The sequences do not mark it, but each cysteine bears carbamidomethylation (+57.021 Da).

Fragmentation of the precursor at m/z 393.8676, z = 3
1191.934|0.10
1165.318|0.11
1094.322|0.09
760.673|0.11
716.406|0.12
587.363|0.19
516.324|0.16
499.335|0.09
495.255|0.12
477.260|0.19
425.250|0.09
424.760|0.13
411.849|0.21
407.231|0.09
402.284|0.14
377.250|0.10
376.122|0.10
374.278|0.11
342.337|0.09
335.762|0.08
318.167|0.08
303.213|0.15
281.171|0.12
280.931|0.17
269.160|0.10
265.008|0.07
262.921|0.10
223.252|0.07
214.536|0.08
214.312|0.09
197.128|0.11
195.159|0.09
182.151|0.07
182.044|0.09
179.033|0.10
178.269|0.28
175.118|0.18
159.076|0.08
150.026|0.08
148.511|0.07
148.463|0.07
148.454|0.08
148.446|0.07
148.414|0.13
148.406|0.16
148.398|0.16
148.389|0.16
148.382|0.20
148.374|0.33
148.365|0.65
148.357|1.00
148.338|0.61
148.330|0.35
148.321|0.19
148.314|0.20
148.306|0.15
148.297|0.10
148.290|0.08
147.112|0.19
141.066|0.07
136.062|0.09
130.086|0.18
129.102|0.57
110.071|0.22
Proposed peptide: no peptide assigned
Neutral mass: 1178.581 Da

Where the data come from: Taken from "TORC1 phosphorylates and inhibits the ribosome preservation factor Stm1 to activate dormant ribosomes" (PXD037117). Species in the dataset: Saccharomyces cerevisiae and Homo sapiens. Recorded for this sample: extract: phosphopeptides (Fe(III)-IMAC enrichment). The mass spectrometer was Orbitrap Fusion Lumos.